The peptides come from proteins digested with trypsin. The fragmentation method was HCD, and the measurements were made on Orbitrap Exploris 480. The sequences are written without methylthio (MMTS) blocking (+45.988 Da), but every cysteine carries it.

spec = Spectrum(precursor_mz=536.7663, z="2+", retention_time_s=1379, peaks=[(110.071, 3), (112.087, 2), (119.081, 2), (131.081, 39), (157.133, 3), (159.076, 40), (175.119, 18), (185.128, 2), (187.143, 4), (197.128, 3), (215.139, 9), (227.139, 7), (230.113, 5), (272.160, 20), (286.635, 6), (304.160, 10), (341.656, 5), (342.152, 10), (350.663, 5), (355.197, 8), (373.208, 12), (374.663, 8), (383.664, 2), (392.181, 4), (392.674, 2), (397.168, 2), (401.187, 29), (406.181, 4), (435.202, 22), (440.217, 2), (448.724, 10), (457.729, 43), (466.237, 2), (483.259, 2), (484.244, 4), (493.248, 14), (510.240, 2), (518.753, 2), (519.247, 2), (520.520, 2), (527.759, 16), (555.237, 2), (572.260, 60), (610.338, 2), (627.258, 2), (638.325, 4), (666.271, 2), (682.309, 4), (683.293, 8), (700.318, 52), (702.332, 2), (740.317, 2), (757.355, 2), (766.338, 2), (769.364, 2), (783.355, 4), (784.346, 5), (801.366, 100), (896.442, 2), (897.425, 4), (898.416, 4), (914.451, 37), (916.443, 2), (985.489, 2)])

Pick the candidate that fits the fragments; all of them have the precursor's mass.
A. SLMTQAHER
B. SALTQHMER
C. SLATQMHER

B
Matches (b and y ions) = 6 for A, 19 for B and 14 for C.

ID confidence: 0.99
Annotated peaks: y6 at 801.366, y4 at 572.260, y5 at 700.318, y7^2 at 457.729, b2 at 159.076, a2 at 131.081, y7 at 914.451, y6^2 at 401.187, y3 at 435.202, b3 at 272.160, y1 at 175.119, precursor-H2O^2 at 527.759, y8^2 at 493.248, b4 at 373.208, y2 at 304.160, y7-H2O^2 at 448.724, y5-NH3^2 at 342.152, int LT at 215.139, b4-H2O at 355.197, y5-NH3 at 683.293, y4^2 at 286.635, y5-H2O^2 at 341.656, y6-NH3 at 784.346, y5^2 at 350.663, int TQ at 230.113, b8 at 898.416, b6 at 638.325, y5-H2O at 682.309, y6-H2O^2 at 392.181, b5-NH3 at 484.244, y7-NH3 at 897.425, int LT-CO at 187.143, y6-H2O at 783.355, imm H at 110.071, int AL-CO at 157.133, int LT-H2O at 197.128, b7 at 769.364, y4-NH3 at 555.237, y6-NH3^2 at 392.674, b5-H2O at 483.259, y8 at 985.489, int QHM at 397.168, y7-H2O at 896.442, int AL at 185.128, imm R-NH3 at 112.087